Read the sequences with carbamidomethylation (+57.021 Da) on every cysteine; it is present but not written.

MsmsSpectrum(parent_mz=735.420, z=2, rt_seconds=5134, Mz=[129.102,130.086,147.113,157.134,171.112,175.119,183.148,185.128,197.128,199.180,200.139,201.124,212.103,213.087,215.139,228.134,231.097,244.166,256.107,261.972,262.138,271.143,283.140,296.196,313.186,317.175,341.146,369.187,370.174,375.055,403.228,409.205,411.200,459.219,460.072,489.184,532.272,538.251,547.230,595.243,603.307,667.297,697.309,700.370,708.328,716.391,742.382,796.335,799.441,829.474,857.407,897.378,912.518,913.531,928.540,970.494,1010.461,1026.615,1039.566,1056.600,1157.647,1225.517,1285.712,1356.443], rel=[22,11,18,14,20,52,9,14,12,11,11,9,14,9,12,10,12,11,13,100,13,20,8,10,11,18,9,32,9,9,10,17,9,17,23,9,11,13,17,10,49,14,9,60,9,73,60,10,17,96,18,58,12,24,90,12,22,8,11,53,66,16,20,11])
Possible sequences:
1) LAQTQVLLAEIDR [confident, 99%]
Theoretical neutral mass: 1468.8249 Da | Backbone bonds with an ion: 10 of 12 | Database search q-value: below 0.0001 | Order taken from the database: L1-A2, I11-D12
Assignments: [(157.134, "a2"), (175.119, "y1"), (185.128, "b2"), (313.186, "b3"), (403.228, "y3"), (532.272, "y4"), (603.307, "y5"), (716.391, "y6"), (829.474, "y7"), (928.540, "y8"), (1039.566, "y9-NH3"), (1056.600, "y9"), (1157.647, "y10"), (1285.712, "y11")]

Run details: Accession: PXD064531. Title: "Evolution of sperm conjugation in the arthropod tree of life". Recorded for this sample: organism: Cuerna striata; material: spermatostyles (pooled from several males); extract: SDS-PAGE gel slice, in-gel tryptic digest; fraction: gel slice 2. The protease here was trypsin. Data were collected on Orbitrap Fusion Lumos.